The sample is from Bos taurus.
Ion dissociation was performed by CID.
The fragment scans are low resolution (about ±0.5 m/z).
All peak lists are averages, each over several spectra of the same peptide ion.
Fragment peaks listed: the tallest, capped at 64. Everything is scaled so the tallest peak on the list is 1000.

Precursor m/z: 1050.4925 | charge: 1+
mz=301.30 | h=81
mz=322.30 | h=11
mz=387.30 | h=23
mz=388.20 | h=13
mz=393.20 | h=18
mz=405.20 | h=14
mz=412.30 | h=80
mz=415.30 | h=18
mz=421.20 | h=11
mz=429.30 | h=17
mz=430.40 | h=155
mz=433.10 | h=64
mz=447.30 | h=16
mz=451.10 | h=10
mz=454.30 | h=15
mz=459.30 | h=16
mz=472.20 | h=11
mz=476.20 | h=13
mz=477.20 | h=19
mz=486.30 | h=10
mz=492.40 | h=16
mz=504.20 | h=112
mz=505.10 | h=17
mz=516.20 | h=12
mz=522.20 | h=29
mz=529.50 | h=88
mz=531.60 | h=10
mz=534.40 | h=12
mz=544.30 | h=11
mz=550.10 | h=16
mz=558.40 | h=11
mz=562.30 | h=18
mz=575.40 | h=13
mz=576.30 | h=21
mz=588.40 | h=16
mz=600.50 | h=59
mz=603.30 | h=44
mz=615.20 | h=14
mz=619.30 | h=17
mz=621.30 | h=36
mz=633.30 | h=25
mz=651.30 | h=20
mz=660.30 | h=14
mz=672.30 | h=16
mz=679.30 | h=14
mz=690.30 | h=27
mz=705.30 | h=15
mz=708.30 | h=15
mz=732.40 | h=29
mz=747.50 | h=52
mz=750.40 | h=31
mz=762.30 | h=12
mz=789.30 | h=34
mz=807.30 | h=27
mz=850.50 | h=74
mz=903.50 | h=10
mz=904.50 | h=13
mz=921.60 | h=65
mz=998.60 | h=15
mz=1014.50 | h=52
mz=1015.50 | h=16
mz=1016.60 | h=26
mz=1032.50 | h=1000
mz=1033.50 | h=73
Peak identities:
* 301.30 = y3 +GPK
* 430.40 = y4 +E
* 529.50 = y5 +V
* 747.50 = y7 +FA
* 850.50 = y8 +C
* 412.30 = y4-H2O
* 504.20 = b5-H2O
* 603.30 = b6-H2O
* 732.40 = b7-H2O
* 1032.50 = prec-H2O
* 505.10 = b5-H2O iso1
Peptide candidates:
  EACFAVEGPK (99%)
Modified residues: none | Molecular formula: C46H71N11O15S | Intensity explained: 61% | From protein: Albumin (ALB, P02769) | Location: 588-597 | Stretches of unproven order: E1-A2, F4-A5, G8-K10